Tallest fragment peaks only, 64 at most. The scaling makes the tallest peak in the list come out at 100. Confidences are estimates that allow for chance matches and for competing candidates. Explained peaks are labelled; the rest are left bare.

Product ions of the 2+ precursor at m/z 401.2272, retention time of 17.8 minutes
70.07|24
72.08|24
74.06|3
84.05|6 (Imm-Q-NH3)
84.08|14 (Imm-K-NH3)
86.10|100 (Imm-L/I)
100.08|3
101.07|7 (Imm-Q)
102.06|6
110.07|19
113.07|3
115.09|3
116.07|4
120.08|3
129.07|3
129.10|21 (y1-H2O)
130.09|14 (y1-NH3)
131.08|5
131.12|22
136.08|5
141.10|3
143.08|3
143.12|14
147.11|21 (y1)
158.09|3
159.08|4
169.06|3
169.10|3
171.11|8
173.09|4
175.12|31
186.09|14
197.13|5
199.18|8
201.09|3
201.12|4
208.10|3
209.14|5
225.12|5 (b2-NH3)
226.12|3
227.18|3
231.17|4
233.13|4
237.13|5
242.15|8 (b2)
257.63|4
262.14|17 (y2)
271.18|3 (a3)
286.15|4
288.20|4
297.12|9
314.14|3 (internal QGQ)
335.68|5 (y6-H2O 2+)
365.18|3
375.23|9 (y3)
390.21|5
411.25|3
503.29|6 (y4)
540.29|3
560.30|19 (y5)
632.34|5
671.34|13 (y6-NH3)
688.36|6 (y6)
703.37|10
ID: LQGQLDK
Estimated probability: 99%
Modifications: none; From protein: Lysosome-Related Organelle protein (lro-1, Q23179); Protein's organism: Caenorhabditis elegans; Neutral mass: 800.440 Da; Residues the ladder does not order: none

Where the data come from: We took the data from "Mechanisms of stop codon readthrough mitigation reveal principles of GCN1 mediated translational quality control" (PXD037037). The study covers Caenorhabditis elegans and Homo sapiens. The protease here was trypsin. The measurements used Q Exactive HF as the mass spectrometer and HCD for fragmentation.